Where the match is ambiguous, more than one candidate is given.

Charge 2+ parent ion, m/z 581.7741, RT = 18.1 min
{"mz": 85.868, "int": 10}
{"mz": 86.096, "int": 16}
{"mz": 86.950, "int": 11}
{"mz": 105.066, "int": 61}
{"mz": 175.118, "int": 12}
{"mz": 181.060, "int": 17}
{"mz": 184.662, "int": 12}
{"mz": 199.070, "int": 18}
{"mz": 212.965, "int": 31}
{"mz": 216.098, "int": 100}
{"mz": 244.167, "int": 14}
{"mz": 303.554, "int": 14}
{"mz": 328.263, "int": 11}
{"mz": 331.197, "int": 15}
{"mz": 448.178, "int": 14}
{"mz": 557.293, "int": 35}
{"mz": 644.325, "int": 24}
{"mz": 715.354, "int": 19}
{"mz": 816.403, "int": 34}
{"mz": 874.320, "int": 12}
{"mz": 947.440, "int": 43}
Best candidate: SQMTASPESPK
How sure: near certain, 99%
Modifications: none | Elemental formula: C47H79N13O19S | Mass error: +0.1 ppm | Matched intensity: 60% | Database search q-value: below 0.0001 | Protein's organism: Bos taurus | Measured neutral mass: 1161.534 Da
Explained peaks:
b2	216.098
y9	947.440
y5	557.293
y8	816.403
y6	644.325
y7	715.354
b2-NH3	199.070
y3	331.197
y2	244.167
b4	448.178

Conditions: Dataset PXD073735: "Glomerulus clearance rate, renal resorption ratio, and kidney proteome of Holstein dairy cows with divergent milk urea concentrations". Sample organism: Bos taurus. Experimental condition: strain: German Holstein; material: kidney cortex and medulla; medium: total mixed ration, 15% crude protein. enzyme=trypsin. For these measurements the instrument was Q Exactive HF.